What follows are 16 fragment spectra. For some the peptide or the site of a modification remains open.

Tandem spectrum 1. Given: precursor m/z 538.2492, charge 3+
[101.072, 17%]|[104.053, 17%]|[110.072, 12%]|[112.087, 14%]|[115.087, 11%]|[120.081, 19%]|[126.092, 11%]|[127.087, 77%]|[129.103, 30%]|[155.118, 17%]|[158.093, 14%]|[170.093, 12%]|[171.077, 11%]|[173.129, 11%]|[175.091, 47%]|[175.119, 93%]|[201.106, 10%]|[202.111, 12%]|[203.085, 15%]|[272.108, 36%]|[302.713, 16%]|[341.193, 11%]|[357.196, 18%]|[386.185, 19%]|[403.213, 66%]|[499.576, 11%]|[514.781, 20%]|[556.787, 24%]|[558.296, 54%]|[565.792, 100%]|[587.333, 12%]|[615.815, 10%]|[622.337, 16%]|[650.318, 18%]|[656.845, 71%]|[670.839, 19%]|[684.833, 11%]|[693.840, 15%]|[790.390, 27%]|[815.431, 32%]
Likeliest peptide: AMS[+79.9663]LPSRPGTAMSAR
Est. probability: 90%
Modified residues: phosphorylation on S3
Formula: C62H110N21O23PS2
Calculated mass: 1611.7262 Da
Protein: Peroxisomal membrane protein PEX14 (pex33, Q7RY61)
Protein positions: 281-295
Species: Neurospora crassa
Measured neutral mass: 1611.726 Da
Annotation: 175.119 y1 +R | 790.390 y8 | 565.792 y11^2 +PSR | 622.337 y12^2 +L | 203.085 b2 +AM | 158.093 y1-NH3 | 556.787 y11-H2O^2 | 656.845 y13-H3PO4^2 | 272.108 b3-H3PO4 | 175.091 a2 | 341.193 int. PSR | 104.053 Imm-M | 112.087 Imm-R-NH3

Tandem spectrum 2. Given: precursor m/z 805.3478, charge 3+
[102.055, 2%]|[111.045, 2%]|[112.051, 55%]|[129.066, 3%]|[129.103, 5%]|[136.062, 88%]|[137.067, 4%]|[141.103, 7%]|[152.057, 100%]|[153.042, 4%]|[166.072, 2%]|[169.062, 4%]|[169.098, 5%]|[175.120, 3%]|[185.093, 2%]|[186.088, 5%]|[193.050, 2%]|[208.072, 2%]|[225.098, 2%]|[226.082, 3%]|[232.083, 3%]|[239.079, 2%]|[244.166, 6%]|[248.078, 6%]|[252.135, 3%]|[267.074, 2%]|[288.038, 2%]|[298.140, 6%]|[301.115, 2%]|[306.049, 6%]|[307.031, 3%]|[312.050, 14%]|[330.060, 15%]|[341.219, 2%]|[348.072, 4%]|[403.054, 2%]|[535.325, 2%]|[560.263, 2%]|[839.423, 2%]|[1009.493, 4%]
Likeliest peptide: GQEGETGNVDT[+79.9663]PTKEQAM[+15.9949]AAQR
Est. probability: 40%
Also possible: GQEGETGNVDTPT[+79.9663]KEQAM[+15.9949]AAQR (15%); GQEGET[+79.9663]GNVDTPTKEQAM[+15.9949]AAQR (5%)
Positional isomers that this scan does not fully resolve.
Measured neutral mass: 2413.022 Da
Annotation (top candidate): 175.120 y1 +R | 186.088 b2 +GQ | 169.062 b2-NH3 | 102.055 Imm-E

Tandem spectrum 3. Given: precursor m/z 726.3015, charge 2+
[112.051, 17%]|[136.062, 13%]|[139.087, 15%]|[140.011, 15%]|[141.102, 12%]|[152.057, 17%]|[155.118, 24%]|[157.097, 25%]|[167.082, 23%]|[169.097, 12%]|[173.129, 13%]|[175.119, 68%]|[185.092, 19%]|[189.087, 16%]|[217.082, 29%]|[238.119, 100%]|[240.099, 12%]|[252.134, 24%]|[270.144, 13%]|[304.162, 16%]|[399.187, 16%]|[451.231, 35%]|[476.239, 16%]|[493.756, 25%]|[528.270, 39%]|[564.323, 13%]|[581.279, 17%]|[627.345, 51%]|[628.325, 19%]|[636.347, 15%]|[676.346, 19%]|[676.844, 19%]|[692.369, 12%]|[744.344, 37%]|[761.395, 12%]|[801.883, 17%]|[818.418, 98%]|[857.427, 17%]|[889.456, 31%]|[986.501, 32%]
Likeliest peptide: LSS[+79.9663]PAGS[+79.9663]QIFER
Est. probability: 50%
Also possible: LS[+79.9663]SPAGS[+79.9663]QIFER (50%)
Positional isomers that this scan does not fully resolve.
Protein: Uncharacterized protein (NCU04227, Q1K6U6)
Protein positions: 115-126
Species: Neurospora crassa
Measured neutral mass: 1450.588 Da
Annotation (top candidate): 175.119 y1 +R | 304.162 y2 +E | 451.231 y3 +F | 692.369 y5 +QI | 761.395 y6-H3PO4 | 818.418 y7-H3PO4 | 889.456 y8-H3PO4 | 986.501 y9-H3PO4 | 493.756 y9-H3PO4^2 | 270.144 b3-H3PO4 | 173.129 a2

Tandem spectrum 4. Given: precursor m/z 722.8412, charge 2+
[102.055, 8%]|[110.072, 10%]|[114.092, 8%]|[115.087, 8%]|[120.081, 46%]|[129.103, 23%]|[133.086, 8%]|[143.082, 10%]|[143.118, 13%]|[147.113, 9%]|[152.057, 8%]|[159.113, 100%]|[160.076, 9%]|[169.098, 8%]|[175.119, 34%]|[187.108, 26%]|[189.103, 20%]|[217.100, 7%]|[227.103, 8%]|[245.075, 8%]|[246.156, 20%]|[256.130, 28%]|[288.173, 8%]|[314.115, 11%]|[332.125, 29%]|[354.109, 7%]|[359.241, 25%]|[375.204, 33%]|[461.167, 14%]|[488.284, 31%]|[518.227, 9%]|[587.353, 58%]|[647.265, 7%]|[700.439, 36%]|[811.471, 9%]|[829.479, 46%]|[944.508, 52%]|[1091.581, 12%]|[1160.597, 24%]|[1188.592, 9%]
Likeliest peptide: SVS[+79.9663]FDEIVEIAR
Est. probability: 98%
Modified residues: phosphorylation on S3
Formula: C60H98N15O24P
Calculated mass: 1443.6647 Da
Protein: Large ribosomal subunit protein uL11 (rpl-12, Q9C285)
Protein positions: 103-114
Species: Neurospora crassa
Measured neutral mass: 1443.668 Da
Annotation: 175.119 y1 +R | 246.156 y2 +A | 359.241 y3 +I | 488.284 y4 +E | 587.353 y5 +V | 700.439 y6 +I | 829.479 y7 +E | 944.508 y8 +D | 1091.581 y9 +F | 187.108 b2 +SV | 354.109 b3 +S[+79.9663] | 811.471 y7-H2O | 1160.597 y10-H3PO4 | 169.098 b2-H2O | 256.130 b3-H3PO4 | 518.227 b5-H3PO4 | 647.265 b6-H3PO4 | 159.113 a2 | 245.075 int. DE | 102.055 Imm-E | 120.081 Imm-F

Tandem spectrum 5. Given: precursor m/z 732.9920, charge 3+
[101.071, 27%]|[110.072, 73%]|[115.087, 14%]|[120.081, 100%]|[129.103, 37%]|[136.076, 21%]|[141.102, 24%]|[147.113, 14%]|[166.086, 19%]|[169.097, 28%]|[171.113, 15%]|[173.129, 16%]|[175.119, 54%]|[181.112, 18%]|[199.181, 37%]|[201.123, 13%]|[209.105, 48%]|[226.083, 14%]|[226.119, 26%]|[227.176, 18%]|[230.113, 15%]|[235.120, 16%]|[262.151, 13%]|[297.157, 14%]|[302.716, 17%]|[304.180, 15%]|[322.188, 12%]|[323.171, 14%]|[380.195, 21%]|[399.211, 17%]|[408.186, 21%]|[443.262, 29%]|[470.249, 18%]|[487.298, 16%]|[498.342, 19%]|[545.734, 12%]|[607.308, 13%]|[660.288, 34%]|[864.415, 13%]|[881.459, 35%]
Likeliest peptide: QNS[+79.9663]LLLEPDQDEQHAHSR
Est. probability: 90%
Modified residues: phosphorylation on S3
Formula: C87H138N29O36P
Calculated mass: 2195.9597 Da
Protein: DNA polymerase epsilon subunit B (NCU10155, Q7S126)
Protein positions: 180-197
Species: Neurospora crassa
Measured neutral mass: 2195.954 Da
Annotation: 175.119 y1 +R | 262.151 y2 +S | 399.211 y3 +H | 470.249 y4 +A | 607.308 y5 +H | 864.415 y7 +EQ | 660.288 y11^2 | 545.734 y9-NH3^2 | 226.083 b2-NH3 | 101.071 a1 | 110.072 Imm-H

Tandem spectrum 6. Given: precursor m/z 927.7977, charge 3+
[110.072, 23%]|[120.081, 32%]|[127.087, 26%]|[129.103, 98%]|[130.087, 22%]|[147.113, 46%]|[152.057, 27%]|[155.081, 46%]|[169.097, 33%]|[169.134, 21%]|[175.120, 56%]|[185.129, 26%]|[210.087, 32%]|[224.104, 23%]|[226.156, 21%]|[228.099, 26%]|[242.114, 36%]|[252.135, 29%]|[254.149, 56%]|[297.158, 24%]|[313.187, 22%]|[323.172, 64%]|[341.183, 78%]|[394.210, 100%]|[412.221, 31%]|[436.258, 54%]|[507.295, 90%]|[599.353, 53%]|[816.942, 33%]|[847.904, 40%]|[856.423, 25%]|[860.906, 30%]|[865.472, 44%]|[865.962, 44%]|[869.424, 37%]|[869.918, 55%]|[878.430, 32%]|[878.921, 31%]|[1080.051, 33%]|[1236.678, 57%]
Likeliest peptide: ASS[+79.9663]IALPGSMGPPPTTPAAGSQHNLTIK
Est. probability: 60%
Also possible: AS[+79.9663]SIALPGSMGPPPTTPAAGSQHNLTIK (25%)
Positional isomers that this scan does not fully resolve.
Protein: SWI-SNF complex subunit (snf5, Q7RXT7)
Protein positions: 593-620
Species: Neurospora crassa
Measured neutral mass: 2780.371 Da
Annotation (top candidate): 147.113 y1 +K | 1236.678 y12 | 816.942 y16^2 | 865.472 y17^2 +P | 1080.051 y22^2 | 129.103 y1-H2O | 130.087 y1-NH3 | 228.099 b3-H3PO4 | 341.183 b4-H3PO4 | 412.221 b5-H3PO4 | 224.104 int. PGS-H2O | 242.114 int. PGS | 252.135 int. GPP | 297.158 int. PAAG | 110.072 Imm-H

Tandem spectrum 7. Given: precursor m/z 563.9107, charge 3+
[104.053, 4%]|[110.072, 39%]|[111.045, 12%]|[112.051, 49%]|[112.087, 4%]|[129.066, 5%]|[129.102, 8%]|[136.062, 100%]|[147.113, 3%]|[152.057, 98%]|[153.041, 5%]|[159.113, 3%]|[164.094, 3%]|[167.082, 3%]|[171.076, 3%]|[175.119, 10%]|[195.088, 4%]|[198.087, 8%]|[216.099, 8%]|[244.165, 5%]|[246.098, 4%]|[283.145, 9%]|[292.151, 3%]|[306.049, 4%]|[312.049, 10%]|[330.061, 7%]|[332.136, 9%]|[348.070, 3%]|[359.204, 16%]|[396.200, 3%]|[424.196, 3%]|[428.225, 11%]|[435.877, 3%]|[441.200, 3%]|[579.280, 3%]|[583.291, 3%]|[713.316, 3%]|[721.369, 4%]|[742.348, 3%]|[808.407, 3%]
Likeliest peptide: AGSAHGTMASGVHS[+79.9663]PSR
Est. probability: 98%
Modified residues: phosphorylation on S14
Formula: C64H105N24O26PS
Calculated mass: 1688.7090 Da
Protein: AMI1 protein (eat-3, Q7SDY4)
Protein positions: 1612-1628
Species: Neurospora crassa
Measured neutral mass: 1688.710 Da
Annotation: 175.119 y1 +R | 359.204 y3 +PS | 332.136 y5^2 +HS[+79.9663] | 129.066 b2 +AG | 216.099 b3 +S | 424.196 b5 +AH | 713.316 b8 +GTM | 428.225 y4-H3PO4 | 283.145 y5-H3PO4^2 | 721.369 y7-H3PO4 | 808.407 y8-H3PO4 | 198.087 b3-H2O | 396.200 a5 | 104.053 Imm-M | 110.072 Imm-H | 112.087 Imm-R-NH3

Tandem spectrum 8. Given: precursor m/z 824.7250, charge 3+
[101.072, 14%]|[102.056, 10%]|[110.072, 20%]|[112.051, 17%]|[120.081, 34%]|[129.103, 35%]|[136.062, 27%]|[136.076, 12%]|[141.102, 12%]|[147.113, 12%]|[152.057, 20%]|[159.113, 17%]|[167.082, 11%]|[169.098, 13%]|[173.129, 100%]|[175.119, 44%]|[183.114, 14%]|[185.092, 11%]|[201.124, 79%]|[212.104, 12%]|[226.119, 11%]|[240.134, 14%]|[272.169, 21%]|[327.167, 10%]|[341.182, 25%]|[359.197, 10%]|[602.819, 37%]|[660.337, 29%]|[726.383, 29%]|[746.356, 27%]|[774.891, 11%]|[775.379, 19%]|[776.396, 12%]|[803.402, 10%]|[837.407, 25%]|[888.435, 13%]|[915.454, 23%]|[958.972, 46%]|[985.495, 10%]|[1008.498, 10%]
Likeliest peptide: SIASVSGVS[+79.9663]IGDDSLVESSSSRPR
Est. probability: 90%
Modified residues: phosphorylation on S9
Formula: C97H167N30O43P
Calculated mass: 2471.1541 Da
Protein: ABC transporter (NCU02544, Q7SHS0)
Protein positions: 653-676
Species: Neurospora crassa
Measured neutral mass: 2471.153 Da
Annotation: 175.119 y1 +R | 272.169 y2 +P | 776.396 y7 | 602.819 y11^2 | 660.337 y12^2 +D | 746.356 y14^2 +GD | 201.124 b2 +SI | 359.197 b4 +AS | 837.407 y16-H3PO4^2 | 915.454 y18-H3PO4^2 | 958.972 y19-H3PO4^2 | 1008.498 y20-H3PO4^2 | 183.114 b2-H2O | 341.182 b4-H2O | 173.129 a2 | 102.056 Imm-E

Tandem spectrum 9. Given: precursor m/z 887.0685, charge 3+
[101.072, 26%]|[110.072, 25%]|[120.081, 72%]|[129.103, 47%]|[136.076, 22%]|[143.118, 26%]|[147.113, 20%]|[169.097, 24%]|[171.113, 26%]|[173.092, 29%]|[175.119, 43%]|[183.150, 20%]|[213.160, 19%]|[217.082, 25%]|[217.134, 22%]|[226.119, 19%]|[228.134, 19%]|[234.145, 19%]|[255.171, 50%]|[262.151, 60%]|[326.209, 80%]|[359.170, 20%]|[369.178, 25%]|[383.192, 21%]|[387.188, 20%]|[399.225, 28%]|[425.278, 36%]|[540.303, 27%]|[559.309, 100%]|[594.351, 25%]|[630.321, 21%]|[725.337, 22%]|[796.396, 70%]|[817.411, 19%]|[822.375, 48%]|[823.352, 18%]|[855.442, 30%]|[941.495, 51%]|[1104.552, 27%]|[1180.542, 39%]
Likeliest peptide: S[+79.9663]FSHGNILNQISTPFNPQYGDSR
Est. probability: 45%
Also possible: SFS[+79.9663]HGNILNQISTPFNPQYGDSR (10%)
Positional isomers that this scan does not fully resolve.
Measured neutral mass: 2658.184 Da
Annotation (top candidate): 175.119 y1 +R | 262.151 y2 +S | 822.375 y7 | 1180.542 y10 +PFN | 359.170 y3-H2O | 725.337 b7-H3PO4 | 399.225 int. ISTP | 101.072 Imm-Q | 110.072 Imm-H | 120.081 Imm-F | 136.076 Imm-Y

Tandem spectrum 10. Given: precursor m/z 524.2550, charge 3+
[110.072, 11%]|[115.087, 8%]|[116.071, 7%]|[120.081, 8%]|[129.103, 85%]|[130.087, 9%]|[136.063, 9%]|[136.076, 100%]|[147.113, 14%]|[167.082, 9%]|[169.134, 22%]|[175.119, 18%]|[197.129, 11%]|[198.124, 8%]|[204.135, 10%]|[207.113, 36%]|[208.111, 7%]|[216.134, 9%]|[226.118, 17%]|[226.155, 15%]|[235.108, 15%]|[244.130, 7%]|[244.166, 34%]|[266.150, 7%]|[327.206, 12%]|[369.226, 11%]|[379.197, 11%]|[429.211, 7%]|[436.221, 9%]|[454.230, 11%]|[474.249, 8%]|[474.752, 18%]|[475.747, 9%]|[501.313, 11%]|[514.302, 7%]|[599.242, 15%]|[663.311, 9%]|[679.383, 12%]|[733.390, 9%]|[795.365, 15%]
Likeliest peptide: YAADKNIPVSST[+79.9663]PK
Est. probability: 70%
Also possible: YAADKNIPVS[+79.9663]STPK (15%); YAADKNIPVSS[+79.9663]TPK (10%)
Positional isomers that this scan does not fully resolve.
Protein: Argininosuccinate synthase (arg-1, V5IPG7)
Protein positions: 164-177
Species: Neurospora crassa
Measured neutral mass: 1569.743 Da
Annotation (top candidate): 147.113 y1 +K | 244.166 y2 +P | 599.242 y5 +SST[+79.9663] | 795.365 y7 +PV | 235.108 b2 +YA | 663.311 b6 | 129.103 y1-H2O | 130.087 y1-NH3 | 226.155 y2-H2O | 327.206 y3-H3PO4 | 207.113 a2 | 429.211 int. ADKN | 136.076 Imm-Y

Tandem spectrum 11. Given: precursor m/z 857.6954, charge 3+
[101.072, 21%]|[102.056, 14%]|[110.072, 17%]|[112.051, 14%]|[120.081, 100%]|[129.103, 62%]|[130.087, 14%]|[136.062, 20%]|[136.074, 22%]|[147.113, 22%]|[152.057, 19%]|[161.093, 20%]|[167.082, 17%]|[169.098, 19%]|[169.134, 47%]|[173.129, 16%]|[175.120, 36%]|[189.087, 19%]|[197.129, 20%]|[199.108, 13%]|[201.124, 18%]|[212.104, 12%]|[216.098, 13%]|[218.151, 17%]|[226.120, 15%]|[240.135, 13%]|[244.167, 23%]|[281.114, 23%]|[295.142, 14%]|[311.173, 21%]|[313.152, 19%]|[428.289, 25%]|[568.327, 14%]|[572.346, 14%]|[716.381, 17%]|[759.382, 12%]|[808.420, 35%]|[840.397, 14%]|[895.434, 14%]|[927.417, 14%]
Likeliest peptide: [+42.0106]-ASFHSHS[+79.9663]PSPPAALS[+79.9663]PDDAPQPR
Est. probability: 25%
Also possible: [+42.0106]-ASFHSHSPS[+79.9663]PPAALS[+79.9663]PDDAPQPR (15%); [+42.0106]-ASFHS[+79.9663]HSPSPPAALS[+79.9663]PDDAPQPR (5%)
Positional isomers that this scan does not fully resolve.
Measured neutral mass: 2570.064 Da
Annotation (top candidate): 175.120 y1 +R | 568.327 y5 | 895.434 y8 +PDD | 240.135 int. PAA | 101.072 Imm-Q | 110.072 Imm-H | 120.081 Imm-F

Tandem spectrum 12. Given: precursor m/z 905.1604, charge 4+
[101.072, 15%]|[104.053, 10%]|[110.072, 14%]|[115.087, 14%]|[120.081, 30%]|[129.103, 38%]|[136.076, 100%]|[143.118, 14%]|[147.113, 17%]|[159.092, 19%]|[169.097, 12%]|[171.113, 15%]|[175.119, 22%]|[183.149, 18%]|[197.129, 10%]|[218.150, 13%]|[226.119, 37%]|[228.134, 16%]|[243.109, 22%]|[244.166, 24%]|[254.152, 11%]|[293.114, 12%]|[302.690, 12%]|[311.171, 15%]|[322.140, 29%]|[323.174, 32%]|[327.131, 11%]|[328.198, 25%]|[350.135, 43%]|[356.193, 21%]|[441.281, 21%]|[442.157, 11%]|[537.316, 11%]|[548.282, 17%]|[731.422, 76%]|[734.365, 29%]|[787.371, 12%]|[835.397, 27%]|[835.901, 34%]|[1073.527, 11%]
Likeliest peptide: [+42.0106]-SGYY[+79.9663]EPPQPQWPPAGGQVSGWEHQTPPPPPAR
Est. probability: 25%
Also possible: [+42.0106]-SGYYEPPQPQWPPAGGQVSGWEHQT[+79.9663]PPPPPAR (20%); [+42.0106]-SGYYEPPQPQWPPAGGQVS[+79.9663]GWEHQTPPPPPAR (10%)
Positional isomers that this scan does not fully resolve.
Measured neutral mass: 3616.612 Da
Annotation (top candidate): 175.119 y1 +R | 537.316 y5 | 731.422 y7 +PP | 350.135 b3 +[+42.0106]-SGY | 1073.527 y21-NH3^2 | 322.140 a3 | 226.119 int. PAG | 243.109 int. GGQ | 323.174 int. PPQ | 548.282 int. PPQPQ | 734.365 int. PPQPQW | 101.072 Imm-Q | 110.072 Imm-H | 136.076 Imm-Y | 159.092 Imm-W

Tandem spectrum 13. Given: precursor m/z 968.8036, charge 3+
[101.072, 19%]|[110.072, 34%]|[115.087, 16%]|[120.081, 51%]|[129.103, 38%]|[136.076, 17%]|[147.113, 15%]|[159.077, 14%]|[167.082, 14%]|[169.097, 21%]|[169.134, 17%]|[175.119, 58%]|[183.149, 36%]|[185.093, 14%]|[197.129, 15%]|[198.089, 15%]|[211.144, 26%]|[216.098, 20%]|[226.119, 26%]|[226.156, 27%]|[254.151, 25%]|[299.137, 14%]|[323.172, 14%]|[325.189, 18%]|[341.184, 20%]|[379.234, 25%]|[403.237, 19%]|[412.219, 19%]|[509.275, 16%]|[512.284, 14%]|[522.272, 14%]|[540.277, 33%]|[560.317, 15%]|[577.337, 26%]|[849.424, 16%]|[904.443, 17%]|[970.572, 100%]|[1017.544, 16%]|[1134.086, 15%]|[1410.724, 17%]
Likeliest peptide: ASIS[+79.9663]AQPSFASNPSGDSHIPLSIANLSR
Est. probability: 60%
Also possible: ASISAQPSFASNPSGDS[+79.9663]HIPLSIANLSR (10%); AS[+79.9663]ISAQPSFASNPSGDSHIPLSIANLSR (5%); ASISAQPSFASNPS[+79.9663]GDSHIPLSIANLSR (5%)
Positional isomers that this scan does not fully resolve.
Measured neutral mass: 2903.389 Da
Annotation (top candidate): 175.119 y1 +R | 560.317 y5 | 970.572 y9 | 1134.086 y22^2 | 159.077 b2 +AS | 254.151 b3-H2O | 341.184 b4-H3PO4 | 412.219 b5-H3PO4 | 540.277 b6-H3PO4 | 167.082 int. PS-H2O | 183.149 int. IP-CO | 185.093 int. PS | 211.144 int. IP | 226.119 int. QP | 299.137 int. SNP | 101.072 Imm-Q | 110.072 Imm-H | 120.081 Imm-F

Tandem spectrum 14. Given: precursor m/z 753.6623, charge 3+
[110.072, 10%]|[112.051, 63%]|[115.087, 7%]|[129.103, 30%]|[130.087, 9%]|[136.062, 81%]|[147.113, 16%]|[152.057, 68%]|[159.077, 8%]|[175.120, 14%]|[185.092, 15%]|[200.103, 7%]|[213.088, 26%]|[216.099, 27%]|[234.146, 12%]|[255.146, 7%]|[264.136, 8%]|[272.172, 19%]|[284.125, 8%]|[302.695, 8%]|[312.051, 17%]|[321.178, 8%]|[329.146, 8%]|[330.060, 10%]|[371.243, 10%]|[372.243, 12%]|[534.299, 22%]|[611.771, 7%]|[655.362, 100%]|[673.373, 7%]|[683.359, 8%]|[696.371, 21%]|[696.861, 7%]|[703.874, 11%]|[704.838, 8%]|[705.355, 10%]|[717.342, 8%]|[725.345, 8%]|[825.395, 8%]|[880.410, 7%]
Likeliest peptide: TGPDAAAQGMGGGARGSIS[+79.9663]SESSK
Est. probability: 25%
Also possible: TGPDAAAQGMGGGARGSISS[+79.9663]ESSK (20%); TGPDAAAQGMGGGARGS[+79.9663]ISSESSK (15%)
Positional isomers that this scan does not fully resolve.
Measured neutral mass: 2257.965 Da
Annotation (top candidate): 147.113 y1 +K | 234.146 y2 +S | 321.178 y3 +S | 159.077 b2 +TG | 129.103 y1-H2O | 130.087 y1-NH3 | 725.345 y16-H3PO4^2

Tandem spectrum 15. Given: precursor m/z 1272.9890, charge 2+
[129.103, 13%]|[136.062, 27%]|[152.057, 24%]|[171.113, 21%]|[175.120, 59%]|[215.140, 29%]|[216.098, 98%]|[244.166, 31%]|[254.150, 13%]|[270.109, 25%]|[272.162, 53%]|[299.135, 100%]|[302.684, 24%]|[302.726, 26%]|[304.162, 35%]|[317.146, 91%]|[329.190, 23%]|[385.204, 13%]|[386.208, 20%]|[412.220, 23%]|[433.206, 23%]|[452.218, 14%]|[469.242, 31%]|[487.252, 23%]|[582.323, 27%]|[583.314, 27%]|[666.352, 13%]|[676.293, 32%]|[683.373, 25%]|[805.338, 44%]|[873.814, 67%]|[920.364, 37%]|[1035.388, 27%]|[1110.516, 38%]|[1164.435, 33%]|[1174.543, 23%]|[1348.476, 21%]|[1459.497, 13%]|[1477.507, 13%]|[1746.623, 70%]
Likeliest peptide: TNTLGLTPGDES[+79.9663]DEDDENEEER
Est. probability: 99%
Modified residues: phosphorylation on S12
Formula: C96H150N27O52P
Calculated mass: 2543.9661 Da
Protein: C3H1-type domain-containing protein (NCU00967, Q7SGF5)
Protein positions: 336-357
Species: Neurospora crassa
Measured neutral mass: 2543.963 Da
Annotation: 175.120 y1 +R | 304.162 y2 +E | 433.206 y3 +E | 676.293 y5 +NE | 805.338 y6 +E | 920.364 y7 +D | 1035.388 y8 +D | 1164.435 y9 +E | 216.098 b2 +TN | 317.146 b3 +T | 487.252 b5 +LG | 1348.476 y11-H3PO4 | 1477.507 y12-H3PO4 | 1746.623 y15-H3PO4 | 873.814 y15-H3PO4^2 | 299.135 b3-H2O | 412.220 b4-H2O | 469.242 b5-H2O | 582.323 b6-H2O | 583.314 b6-NH3 | 683.373 b7-H2O | 171.113 int. LG | 215.140 int. TL | 254.150 int. TLG-H2O | 270.109 int. PGD | 272.162 int. TLG | 386.208 int. NTLG

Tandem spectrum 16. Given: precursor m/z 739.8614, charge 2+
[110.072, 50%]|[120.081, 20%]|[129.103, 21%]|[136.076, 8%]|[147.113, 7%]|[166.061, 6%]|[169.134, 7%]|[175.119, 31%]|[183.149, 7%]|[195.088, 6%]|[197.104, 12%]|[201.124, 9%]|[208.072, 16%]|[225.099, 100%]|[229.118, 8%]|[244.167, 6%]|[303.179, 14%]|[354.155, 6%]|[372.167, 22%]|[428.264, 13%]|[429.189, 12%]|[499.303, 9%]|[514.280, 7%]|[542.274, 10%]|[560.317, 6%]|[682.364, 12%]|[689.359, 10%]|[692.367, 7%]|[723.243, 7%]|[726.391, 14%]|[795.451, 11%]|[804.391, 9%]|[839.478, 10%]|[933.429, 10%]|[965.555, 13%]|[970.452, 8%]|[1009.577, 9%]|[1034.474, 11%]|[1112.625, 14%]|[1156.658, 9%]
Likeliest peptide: SHFGLLGTS[+79.9663]APGVR
Est. probability: 65%
Also possible: SHFGLLGT[+79.9663]SAPGVR (35%)
Positional isomers that this scan does not fully resolve.
Protein: Stress response protein nst1 (nst1, Q7S8V3)
Protein positions: 1026-1039
Species: Neurospora crassa
Measured neutral mass: 1477.708 Da
Annotation (top candidate): 175.119 y1 +R | 428.264 y4 +PGV | 499.303 y5 +A | 225.099 b2 +SH | 372.167 b3 +F | 429.189 b4 +G | 542.274 b5 +L | 726.391 y8-H3PO4 | 839.478 y9-H3PO4 | 1009.577 y11-H3PO4 | 1156.658 y12-H3PO4 | 354.155 b3-H2O | 197.104 a2 | 514.280 a5 | 110.072 Imm-H | 120.081 Imm-F

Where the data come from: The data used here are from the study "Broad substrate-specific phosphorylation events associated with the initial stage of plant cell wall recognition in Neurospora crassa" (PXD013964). The sample derives from Neurospora crassa. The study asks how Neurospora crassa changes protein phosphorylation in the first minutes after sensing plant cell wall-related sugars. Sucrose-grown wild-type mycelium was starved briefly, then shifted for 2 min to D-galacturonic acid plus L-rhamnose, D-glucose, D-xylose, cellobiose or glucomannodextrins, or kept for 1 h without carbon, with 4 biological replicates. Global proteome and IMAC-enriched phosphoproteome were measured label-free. Peptides were generated by digestion with trypsin. Run on Q Exactive.